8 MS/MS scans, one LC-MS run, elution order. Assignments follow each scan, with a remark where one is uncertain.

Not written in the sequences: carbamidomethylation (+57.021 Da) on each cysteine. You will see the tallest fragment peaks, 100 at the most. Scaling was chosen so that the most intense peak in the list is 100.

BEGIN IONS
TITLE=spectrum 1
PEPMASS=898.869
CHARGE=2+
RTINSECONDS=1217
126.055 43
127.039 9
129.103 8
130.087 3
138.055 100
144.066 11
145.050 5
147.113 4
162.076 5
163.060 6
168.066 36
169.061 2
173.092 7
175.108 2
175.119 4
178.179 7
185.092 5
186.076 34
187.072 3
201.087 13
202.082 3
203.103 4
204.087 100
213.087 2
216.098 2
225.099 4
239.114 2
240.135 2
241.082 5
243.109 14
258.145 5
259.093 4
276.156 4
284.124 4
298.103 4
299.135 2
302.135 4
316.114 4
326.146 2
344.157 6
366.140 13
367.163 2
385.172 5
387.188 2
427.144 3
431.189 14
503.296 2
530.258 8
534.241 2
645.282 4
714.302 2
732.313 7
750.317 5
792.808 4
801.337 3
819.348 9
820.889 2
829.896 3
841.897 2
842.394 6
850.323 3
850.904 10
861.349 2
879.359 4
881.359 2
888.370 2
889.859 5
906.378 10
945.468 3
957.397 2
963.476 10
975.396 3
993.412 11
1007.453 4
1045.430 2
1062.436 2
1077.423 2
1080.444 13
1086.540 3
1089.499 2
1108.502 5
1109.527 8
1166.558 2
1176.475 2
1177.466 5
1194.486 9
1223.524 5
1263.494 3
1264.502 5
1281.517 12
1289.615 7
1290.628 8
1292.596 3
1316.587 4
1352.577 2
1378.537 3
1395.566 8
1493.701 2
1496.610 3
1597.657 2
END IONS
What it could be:
#1 EGEEEDTKESEEEEK 0.90
Mods: none; Molecular formula: C70H109N17O38; Cleavage: one end was not made by the enzyme
Assigned peaks: 129.103 [y1-H2O]; 1108.502 [y9]; 258.145 [y2-H2O]; 750.317 [y6]; 1223.524 [y10]; 889.859 [parent-H2O(2+)]; 879.359 [y7]; 298.103 [b3-H2O]; 276.156 [y2]; 147.113 [y1]; 316.114 [b3]; 1007.453 [y8]; 130.087 [y1-NH3]; 1263.494 [b11]; 427.144 [b4-H2O]; 187.072 [b2]; 387.188 [y3-H2O]; 169.061 [b2-H2O]; 1352.577 [y11]; 534.241 [y4]; 861.349 [y7-H2O]

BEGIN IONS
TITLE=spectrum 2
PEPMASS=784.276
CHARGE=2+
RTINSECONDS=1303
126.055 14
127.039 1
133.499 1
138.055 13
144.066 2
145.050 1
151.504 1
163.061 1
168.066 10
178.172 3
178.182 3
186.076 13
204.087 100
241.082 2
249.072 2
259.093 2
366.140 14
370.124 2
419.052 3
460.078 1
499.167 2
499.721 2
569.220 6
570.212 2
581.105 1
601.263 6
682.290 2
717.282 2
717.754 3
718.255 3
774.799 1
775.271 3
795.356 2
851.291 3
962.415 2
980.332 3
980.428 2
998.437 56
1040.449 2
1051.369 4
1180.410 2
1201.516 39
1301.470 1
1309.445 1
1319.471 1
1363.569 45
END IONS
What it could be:
#1 EEEEAEDKEDDDD 0.90
Mods: none; Molecular formula: C59H86N14O36; Cleavage: one end was not made by the enzyme
Assigned peaks: 1051.369 [y9]; 980.332 [y8]; 851.291 [y7]; 718.255 [y6-H2O]; 717.754 [b12(2+)]; 775.271 [parent-H2O(2+)]; 499.167 [b4-H2O]; 259.093 [b2]; 249.072 [y2]; 241.082 [b2-H2O]; 370.124 [b3-H2O]; 1180.410 [y10]; 1301.470 [b11-H2O]; 1309.445 [y11]; 1319.471 [b11]

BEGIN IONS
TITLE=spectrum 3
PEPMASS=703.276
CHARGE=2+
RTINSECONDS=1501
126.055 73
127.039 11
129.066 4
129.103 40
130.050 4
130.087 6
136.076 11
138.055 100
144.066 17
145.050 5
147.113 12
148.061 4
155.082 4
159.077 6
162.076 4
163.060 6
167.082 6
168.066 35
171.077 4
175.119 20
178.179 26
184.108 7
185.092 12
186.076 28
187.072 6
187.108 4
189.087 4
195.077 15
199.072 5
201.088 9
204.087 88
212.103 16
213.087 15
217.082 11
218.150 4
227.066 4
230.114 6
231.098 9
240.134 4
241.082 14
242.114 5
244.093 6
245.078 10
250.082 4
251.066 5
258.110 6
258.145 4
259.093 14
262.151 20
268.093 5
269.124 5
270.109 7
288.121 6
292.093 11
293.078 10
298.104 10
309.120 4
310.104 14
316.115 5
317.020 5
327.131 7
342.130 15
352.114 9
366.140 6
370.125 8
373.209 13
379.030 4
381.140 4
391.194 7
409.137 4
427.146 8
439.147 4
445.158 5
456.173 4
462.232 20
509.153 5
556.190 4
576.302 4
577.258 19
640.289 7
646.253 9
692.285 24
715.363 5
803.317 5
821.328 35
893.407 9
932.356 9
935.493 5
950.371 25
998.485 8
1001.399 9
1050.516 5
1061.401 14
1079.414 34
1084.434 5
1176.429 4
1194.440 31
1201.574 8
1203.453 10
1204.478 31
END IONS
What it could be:
#1 NPDEEEDDAESR 0.99
Mods: none; Molecular formula: C53H80N16O29; Cleavage: one end was not made by the enzyme
Assigned peaks: 821.328 [y7]; 1079.414 [y9]; 1194.440 [y10]; 950.371 [y8]; 692.285 [y6]; 175.119 [y1]; 462.232 [y4]; 262.151 [y2]; 577.258 [y5]; 212.103 [b2]; 195.077 [b2-NH3]; 342.130 [int. PDE]; 1061.401 [y9-H2O]; 310.104 [b3-NH3]; 298.104 [int. DAE-H2O]; 646.253 [y11(2+)]; 932.356 [y8-H2O]; 270.109 [int. AES-H2O]; 327.131 [b3]; 391.194 [y3]; 184.108 [a2]; 288.121 [int. AES]; 316.115 [int. DAE]; 803.317 [y7-H2O]; 456.173 [b4]; 439.147 [b4-NH3]; 1176.429 [y10-H2O]; 309.120 [b3-H2O]

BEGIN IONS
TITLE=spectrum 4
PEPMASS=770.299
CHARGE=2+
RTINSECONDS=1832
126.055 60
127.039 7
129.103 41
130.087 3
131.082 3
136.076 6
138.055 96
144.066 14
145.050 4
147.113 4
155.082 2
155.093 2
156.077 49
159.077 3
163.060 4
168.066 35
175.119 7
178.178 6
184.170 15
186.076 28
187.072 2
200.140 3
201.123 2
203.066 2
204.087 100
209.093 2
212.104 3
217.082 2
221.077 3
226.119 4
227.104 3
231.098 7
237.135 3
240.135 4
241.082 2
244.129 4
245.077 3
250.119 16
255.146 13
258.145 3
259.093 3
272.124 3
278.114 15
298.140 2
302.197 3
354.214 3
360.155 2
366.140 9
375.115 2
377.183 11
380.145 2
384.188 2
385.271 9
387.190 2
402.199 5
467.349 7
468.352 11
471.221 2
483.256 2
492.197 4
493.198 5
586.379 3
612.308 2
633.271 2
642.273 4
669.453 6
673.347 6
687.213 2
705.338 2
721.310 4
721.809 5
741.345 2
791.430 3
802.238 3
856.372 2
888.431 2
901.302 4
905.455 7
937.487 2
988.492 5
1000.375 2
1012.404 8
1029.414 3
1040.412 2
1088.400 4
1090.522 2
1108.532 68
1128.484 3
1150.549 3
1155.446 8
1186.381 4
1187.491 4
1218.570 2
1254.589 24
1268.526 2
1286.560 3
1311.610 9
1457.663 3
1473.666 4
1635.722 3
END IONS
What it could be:
#1 SAKDS[Phospho]DDEEEVVH 0.90
Mods: phosphorylation on S5; Molecular formula: C58H91N16O31P; Cleavage: one end was not made by the enzyme
Assigned peaks: 156.077 [y1]; 255.146 [y2]; 1155.446 [y10-H3PO4]; 402.199 [b4]; 721.809 [parent-H3PO4(2+) 13C]; 721.310 [parent-H3PO4(2+)]; 1088.400 [b10-H3PO4]; 642.273 [y11-H3PO4(2+)]; 1186.381 [b10]; 159.077 [b2]; 237.135 [y2-H2O]; 131.082 [a2]; 354.214 [y3]; 1040.412 [y9-H3PO4]; 483.256 [y4]; 384.188 [b4-H2O]; 471.221 [b5-H3PO4]; 856.372 [y7]; 741.345 [y6]

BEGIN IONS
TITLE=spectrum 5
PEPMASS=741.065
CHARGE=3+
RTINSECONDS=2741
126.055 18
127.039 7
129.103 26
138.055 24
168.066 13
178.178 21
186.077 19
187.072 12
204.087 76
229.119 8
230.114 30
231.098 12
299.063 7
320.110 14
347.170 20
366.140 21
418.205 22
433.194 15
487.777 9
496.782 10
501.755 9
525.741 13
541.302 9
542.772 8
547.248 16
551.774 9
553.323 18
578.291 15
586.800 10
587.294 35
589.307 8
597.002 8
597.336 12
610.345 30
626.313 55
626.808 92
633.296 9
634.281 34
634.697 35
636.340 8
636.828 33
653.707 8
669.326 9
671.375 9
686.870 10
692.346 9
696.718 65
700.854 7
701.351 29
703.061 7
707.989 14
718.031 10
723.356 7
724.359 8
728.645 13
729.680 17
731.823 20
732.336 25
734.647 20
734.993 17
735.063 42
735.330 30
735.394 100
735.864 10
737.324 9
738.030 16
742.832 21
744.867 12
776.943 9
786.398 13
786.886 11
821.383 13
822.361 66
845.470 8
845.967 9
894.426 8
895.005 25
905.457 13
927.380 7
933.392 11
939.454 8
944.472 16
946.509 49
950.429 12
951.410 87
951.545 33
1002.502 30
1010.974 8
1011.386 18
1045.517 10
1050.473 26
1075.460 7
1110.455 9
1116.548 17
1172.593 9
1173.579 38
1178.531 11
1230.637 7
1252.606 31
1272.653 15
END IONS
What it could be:
#1 NSKPIHTTILNPHVHVIGED 0.90
Mods: none; Molecular formula: C98H157N29O30; Cleavage: one end was not made by the enzyme
Assigned peaks: 735.394 [parent-NH3(3+)]; 946.509 [y17(2+)]; 735.063 [parent-H2O(3+)]; 951.545 [b17(2+)]; 610.345 [b11(2+)]; 1002.502 [y9]; 895.005 [b16(2+)]; 553.323 [b10(2+)]; 1116.548 [y10]; 433.194 [y4]; 320.110 [y3]; 905.457 [y8]; 496.782 [b9(2+)]; 845.967 [b15(2+) 13C]; 501.755 [y9(2+)]; 776.943 [b14(2+)]; 669.326 [y6]; 487.777 [b9-H2O(2+)]; 845.470 [b15(2+)]

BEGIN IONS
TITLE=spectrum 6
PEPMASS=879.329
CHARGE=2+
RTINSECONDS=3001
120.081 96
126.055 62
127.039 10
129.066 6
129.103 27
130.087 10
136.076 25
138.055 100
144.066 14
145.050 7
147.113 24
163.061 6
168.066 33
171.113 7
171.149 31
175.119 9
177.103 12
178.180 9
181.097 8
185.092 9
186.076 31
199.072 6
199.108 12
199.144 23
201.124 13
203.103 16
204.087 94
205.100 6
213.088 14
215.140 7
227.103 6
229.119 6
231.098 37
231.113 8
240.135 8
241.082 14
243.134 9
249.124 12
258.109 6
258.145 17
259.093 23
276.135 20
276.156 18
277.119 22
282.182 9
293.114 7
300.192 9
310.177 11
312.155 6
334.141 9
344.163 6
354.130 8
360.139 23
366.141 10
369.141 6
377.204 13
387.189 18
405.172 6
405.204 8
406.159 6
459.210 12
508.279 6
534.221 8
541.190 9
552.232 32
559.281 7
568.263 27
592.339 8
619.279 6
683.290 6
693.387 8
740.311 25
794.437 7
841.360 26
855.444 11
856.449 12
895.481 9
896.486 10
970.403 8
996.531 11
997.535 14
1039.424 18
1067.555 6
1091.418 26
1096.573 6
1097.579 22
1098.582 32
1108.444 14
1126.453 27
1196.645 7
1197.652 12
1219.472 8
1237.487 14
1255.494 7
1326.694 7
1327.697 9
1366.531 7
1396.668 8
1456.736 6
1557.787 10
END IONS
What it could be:
#1 AGFEESS[Phospho]ETGDYEEK 0.75
#2 AGFEES[Phospho]SETGDYEEK 0.20
Assigned peaks for the leading candidate: 120.081 [imm(F)]; 568.263 [y4]; 129.103 [y1-H2O]; 1126.453 [y10-H3PO4]; 841.360 [y7]; 740.311 [y6]; 136.076 [imm(Y)]; 147.113 [y1]; 276.135 [b3]; 1039.424 [y9-H3PO4]; 276.156 [y2]; 387.189 [y3-H2O]; 258.145 [y2-H2O]; 130.087 [y1-NH3]; 334.141 [int. GFE]; 970.403 [y8]; 405.204 [y3]; 534.221 [b5]; 406.159 [int. FEE]; 129.066 [b2]; 683.290 [y5]

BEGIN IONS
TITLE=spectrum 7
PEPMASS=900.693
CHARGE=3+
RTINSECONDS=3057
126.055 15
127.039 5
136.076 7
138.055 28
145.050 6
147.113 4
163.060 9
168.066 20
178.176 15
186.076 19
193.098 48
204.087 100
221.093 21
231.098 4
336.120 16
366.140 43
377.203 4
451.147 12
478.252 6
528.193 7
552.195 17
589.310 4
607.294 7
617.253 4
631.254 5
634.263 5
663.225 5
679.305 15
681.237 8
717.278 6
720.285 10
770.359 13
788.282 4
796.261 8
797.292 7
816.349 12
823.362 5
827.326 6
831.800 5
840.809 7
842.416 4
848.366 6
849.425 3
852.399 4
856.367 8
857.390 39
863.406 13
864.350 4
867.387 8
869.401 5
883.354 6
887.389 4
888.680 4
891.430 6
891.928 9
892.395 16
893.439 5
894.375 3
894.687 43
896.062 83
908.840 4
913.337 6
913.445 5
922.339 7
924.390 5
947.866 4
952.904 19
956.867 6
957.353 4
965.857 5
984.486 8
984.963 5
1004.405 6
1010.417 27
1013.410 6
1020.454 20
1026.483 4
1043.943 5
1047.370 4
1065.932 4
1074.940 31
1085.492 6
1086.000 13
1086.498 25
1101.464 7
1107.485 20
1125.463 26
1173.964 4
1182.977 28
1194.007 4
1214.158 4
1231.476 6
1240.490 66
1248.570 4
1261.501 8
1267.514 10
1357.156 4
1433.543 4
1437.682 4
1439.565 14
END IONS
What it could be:
#1 GYDDTEDGGHTLGDCSYSYETTEK 0.99
Mods: only the fixed ones; Molecular formula: C111H158N28O49S; Cleavage: one end was not made by the enzyme
Assigned peaks: 1240.490 [y22(2+)]; 193.098 [a2]; 894.687 [parent-H2O(3+)]; 857.390 [y7]; 1074.940 [y19(2+)]; 1182.977 [y21(2+)]; 1010.417 [y18(2+)]; 1125.463 [y20(2+)]; 221.093 [b2]; 1020.454 [y8]; 1107.485 [y9]; 952.904 [y17(2+)]; 552.195 [b5]; 336.120 [b3]; 1439.565 [y12]; 770.359 [y6]; 451.147 [b4]; 720.285 [y12(2+)]; 1267.514 [y10]; 796.261 [b7]; 1261.501 [b12]; 681.237 [b6]; 797.292 [b15(2+)]; 840.809 [b16(2+)]; 922.339 [b17(2+)]; 607.294 [y5]; 136.076 [imm(Y)]; 827.326 [y22(3+)]; 913.337 [b17-H2O(2+)]; 1231.476 [y22-H2O(2+)]; 478.252 [y4]; 717.278 [b14(2+)]; 965.857 [b18(2+)]; 634.263 [y10(2+)]; 631.254 [b12(2+)]; 924.390 [y16(2+)]; 831.800 [b16-H2O(2+)]; 663.225 [b6-H2O]; 1433.543 [b14]; 788.282 [b15-H2O(2+)]; 147.113 [y1]; 1065.932 [y19-H2O(2+)]; 377.203 [y3]; 1173.964 [y21-H2O(2+)]; 1047.370 [b10]; 231.098 [int. TE]

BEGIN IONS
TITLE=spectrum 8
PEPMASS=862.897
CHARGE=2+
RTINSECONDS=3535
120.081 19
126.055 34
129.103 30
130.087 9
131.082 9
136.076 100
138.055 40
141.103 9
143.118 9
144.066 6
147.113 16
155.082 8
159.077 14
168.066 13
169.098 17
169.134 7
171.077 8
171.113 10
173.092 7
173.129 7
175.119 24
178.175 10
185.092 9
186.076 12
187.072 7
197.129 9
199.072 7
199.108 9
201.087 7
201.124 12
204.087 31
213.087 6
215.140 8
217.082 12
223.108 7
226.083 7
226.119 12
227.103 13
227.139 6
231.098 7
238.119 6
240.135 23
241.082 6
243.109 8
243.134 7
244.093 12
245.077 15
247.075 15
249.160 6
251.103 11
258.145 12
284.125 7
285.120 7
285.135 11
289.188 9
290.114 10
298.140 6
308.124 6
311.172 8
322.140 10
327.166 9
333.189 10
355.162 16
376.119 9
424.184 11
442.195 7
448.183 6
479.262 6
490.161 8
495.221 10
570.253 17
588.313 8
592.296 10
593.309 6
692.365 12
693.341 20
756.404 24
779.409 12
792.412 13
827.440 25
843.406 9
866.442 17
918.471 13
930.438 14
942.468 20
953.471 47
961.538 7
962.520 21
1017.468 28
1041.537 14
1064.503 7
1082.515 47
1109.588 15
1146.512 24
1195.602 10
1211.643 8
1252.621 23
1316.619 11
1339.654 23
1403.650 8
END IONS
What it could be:
#1 SAYSGLQ[Deamidated]SSSYLM[Oxidation]SAR 0.99
Mods: deamidation on Q7 and oxidation on M13; Molecular formula: C72H113N19O28S
Assigned peaks: 136.076 [imm(Y)]; 1082.515 [y10-CH4SO]; 953.471 [y9-CH4SO]; 1017.468 [y9]; 1146.512 [y10]; 175.119 [y1]; 1252.621 [y12-CH4SO]; 1339.654 [y13-CH4SO]; 866.442 [y8-CH4SO]; 159.077 [b2]; 930.438 [y8]; 779.409 [y7-CH4SO]; 1316.619 [y12]; 1195.602 [y11-CH4SO]; 333.189 [y3]; 322.140 [b3]; 843.406 [y7]; 131.082 [a2]; 1403.650 [y13]; 448.183 [b5-H2O]; 593.309 [y5]

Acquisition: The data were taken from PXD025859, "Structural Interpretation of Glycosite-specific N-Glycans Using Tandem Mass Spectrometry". The sample: organism: Mus musculus; material: brain; treatment: sialidase. Digestion of the proteins employed trypsin. How were the spectra acquired? On Orbitrap Fusion Lumos, using HCD.